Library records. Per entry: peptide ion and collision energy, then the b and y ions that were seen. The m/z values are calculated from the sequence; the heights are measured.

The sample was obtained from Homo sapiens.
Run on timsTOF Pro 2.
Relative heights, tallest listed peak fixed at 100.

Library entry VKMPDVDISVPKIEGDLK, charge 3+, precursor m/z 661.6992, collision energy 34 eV
228.171 38 b2
260.197 59 y2
359.211 82 b3
432.245 100 y4
450.263 67 y8++
493.255 85 b9++
543.314 25 y10++
561.288 54 y5
571.291 70 b5
599.856 67 y11++
655.363 41 b12++
657.369 88 y12++
674.372 62 y6
785.386 51 b7
812.943 52 y15++
862.450 11 b16++
878.464 33 y16++
898.470 11 b8
899.520 23 y8
998.588 74 y9
1084.571 16 b10
1085.620 40 y10
1198.704 52 y11
1309.718 11 b12
1313.731 11 y12
1412.800 48 y13

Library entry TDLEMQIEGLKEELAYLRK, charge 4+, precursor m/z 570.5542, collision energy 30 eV
416.298 13 y3
459.209 29 b4
511.287 46 y8++
575.335 33 y9++
579.361 62 y4
590.249 33 b5
650.398 26 y5
718.308 44 b6
724.909 25 y12++
781.451 100 y13++
892.525 48 y7
911.001 66 y15++
975.522 11 y16++
1021.568 46 y8
1149.663 58 y9
1448.811 15 y12

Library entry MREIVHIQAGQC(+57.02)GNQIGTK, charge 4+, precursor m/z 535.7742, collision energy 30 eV
305.182 76 y3
383.705 67 b6++
440.247 68 b7++
504.276 68 b8++
530.276 71 b4
539.795 33 b9++
568.306 29 b10++
629.344 15 b5
632.335 29 b11++
717.389 100 y7
766.403 76 b6